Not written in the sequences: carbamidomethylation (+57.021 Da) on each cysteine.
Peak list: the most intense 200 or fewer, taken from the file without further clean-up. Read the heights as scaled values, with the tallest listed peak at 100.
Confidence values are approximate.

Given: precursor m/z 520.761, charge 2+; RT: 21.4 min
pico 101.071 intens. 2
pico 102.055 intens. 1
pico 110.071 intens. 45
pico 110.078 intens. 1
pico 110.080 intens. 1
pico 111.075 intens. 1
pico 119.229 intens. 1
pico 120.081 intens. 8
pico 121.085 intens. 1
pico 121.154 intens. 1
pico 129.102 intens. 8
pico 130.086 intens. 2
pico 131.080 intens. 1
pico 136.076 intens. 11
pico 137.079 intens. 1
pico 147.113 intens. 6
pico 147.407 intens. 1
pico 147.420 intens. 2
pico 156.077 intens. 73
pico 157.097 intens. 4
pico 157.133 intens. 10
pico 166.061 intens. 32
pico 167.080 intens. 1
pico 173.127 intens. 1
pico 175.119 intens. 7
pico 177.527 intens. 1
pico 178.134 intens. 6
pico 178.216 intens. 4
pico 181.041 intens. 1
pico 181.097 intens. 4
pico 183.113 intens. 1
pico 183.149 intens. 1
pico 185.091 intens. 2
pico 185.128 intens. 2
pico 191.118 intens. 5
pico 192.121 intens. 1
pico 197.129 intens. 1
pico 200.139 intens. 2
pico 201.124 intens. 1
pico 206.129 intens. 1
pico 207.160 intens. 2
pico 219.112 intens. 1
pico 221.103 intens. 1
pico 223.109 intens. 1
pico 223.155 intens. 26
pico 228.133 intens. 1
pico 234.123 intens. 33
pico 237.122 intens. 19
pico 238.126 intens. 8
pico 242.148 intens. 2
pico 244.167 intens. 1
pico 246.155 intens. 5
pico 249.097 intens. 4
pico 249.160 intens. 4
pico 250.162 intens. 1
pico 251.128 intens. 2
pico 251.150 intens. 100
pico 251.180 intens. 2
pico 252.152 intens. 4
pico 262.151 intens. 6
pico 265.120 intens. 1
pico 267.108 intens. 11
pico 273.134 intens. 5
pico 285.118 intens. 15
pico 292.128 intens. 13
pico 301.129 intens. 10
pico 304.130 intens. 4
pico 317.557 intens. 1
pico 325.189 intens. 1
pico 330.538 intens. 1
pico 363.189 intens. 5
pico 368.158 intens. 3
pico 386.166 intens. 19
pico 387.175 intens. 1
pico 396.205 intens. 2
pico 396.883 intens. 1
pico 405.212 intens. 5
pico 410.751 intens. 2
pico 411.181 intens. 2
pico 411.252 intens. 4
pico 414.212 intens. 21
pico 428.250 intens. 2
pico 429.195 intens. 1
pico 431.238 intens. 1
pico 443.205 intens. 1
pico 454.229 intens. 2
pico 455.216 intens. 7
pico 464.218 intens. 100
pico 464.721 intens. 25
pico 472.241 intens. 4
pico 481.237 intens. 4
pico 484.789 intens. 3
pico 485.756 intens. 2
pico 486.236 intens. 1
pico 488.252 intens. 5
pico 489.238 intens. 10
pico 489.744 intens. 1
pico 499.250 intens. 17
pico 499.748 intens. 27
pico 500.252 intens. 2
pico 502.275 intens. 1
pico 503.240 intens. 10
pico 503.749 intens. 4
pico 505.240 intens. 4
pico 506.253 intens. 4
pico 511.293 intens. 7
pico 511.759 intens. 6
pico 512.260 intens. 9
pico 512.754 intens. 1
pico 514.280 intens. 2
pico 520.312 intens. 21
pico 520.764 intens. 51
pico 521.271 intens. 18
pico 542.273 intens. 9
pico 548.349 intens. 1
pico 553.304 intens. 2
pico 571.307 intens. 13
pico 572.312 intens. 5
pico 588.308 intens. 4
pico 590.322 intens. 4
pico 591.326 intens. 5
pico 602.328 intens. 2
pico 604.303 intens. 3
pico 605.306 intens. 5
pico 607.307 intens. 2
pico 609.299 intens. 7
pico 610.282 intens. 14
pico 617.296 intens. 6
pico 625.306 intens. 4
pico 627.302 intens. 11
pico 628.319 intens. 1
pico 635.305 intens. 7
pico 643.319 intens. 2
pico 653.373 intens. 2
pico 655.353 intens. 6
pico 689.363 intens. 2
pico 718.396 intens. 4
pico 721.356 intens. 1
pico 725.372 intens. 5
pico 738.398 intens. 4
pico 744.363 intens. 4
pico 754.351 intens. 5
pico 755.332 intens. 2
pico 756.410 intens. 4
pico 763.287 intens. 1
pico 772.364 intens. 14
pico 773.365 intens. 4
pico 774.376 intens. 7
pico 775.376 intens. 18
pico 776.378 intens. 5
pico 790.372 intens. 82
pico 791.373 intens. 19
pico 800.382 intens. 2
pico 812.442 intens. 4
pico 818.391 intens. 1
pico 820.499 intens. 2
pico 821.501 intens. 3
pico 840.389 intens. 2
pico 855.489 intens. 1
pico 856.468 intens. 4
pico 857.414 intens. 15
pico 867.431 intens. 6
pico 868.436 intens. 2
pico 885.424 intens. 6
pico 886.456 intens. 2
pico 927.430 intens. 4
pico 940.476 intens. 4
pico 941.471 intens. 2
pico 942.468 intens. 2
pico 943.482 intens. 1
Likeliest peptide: LHYQLTEH
ID confidence: near certain
Competing matches: nothing close
Modifications: none; Calculated mass: 1039.5087 Da; Intensity explained: 61%; Observed mass: 1039.507 Da; Cleavage: one end was not made by the enzyme; Stretches of unproven order: none
Fragment ions: 464.218 (y7^2); 251.150 (b2); 790.372 (y6); 156.077 (y1); 520.764 (p^2); 110.071 (Imm-H); 223.155 (a2); 464.721 (y7^2 M+1); 414.212 (b3); 791.373 (y6 M+1); 386.166 (y3); 521.271 (p^2 M+1); 499.250 (y4); 285.118 (y2); 772.364 (y6-H2O); 610.282 (y5-NH3); 292.128 (int YQ); 267.108 (y2-H2O); 136.076 (Imm-Y); 627.302 (y5); 301.129 (int HY); 542.273 (b4); 455.216 (y7-H2O^2); 609.299 (y5-H2O); 511.759 (p-H2O^2); 655.353 (b5); 867.431 (b7-H2O); 405.212 (int YQL); 273.134 (int HY-CO); 927.430 (y7); 252.152 (b2 M+1); 506.253 (int YQLT); 472.241 (int QLTE); 773.365 (y6-H2O M+1); 756.410 (b6); 481.237 (y4-H2O); 738.398 (b6-H2O); 368.158 (y3-H2O); 396.205 (b3-H2O); 500.252 (y4 M+1); 101.071 (Imm-Q); 242.148 (int QL); 514.280 (a4); 868.436 (b7-H2O M+1); 102.055 (Imm-E); 137.079 (Imm-Y M+1); 387.175 (y6-NH3^2); 111.075 (Imm-H M+1)

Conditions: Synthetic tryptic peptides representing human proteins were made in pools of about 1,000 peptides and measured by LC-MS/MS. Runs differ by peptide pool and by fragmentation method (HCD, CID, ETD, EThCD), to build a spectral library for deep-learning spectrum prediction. Recorded for this sample: run type: standard; material: synthetic tryptic peptide pool. Mass spectrometer: Orbitrap Fusion ETD. Fragmentation method: HCD. Sample: chemically synthesised peptides.